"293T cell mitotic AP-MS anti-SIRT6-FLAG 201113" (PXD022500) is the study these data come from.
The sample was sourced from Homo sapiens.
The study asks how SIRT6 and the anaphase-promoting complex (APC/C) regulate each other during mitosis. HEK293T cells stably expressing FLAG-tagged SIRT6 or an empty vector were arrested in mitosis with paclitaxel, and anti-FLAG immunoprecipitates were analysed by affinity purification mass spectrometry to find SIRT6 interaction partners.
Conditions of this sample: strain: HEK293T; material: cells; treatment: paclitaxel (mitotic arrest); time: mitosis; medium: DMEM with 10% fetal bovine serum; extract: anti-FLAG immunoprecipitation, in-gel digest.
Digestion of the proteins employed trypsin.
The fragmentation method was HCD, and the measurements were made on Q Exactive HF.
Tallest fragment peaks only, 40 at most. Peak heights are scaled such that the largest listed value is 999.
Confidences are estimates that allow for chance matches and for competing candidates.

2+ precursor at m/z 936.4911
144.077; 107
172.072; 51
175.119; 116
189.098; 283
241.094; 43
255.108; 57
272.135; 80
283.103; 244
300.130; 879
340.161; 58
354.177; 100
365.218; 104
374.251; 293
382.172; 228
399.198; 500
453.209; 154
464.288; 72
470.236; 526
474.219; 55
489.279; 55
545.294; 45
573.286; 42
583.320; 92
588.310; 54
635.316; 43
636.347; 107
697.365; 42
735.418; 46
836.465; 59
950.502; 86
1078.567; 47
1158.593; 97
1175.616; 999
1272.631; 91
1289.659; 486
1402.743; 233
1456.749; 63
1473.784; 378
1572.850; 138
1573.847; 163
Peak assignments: 175.119: y1, 374.251: y3, 489.279: y4, 636.347: y5, 735.418: y6, 836.465: y7, 950.502: y8, 1078.567: y9, 1175.616: y10, 588.310: y10++, 1289.659: y11, 1402.743: y12, 1473.784: y13, 1572.850: y14, 172.072: b1, 300.130: b2, 399.198: b3, 470.236: b4, 583.320: b5, 697.365: b6, 1158.593: y10-NH3, 1272.631: y11-NH3, 1456.749: y13-NH3, 283.103: b2-NH3, 382.172: b3-NH3, 453.209: b4-NH3, 144.077: a1, 272.135: a2, 340.161: internal NPQ, 1573.847: y14 13C
Sequences that fit:
1) [+57.0215]-NQVALNPQNTVFDAKR (fairly confident)
Modifications: carbamidomethylation on the N-terminus
Formula: C80H130N26O26
Calculated monoisotopic mass: 1870.9650 Da
Precursor error: +1.4 ppm
Backbone bonds with an ion: 14 of 15
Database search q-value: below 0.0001
From protein: Heat shock 70 kDa protein 1A (HSPA1A, P0DMV8)
Residues: 57-72
Organism: Homo sapiens
Residues the ladder does not order: A14-K15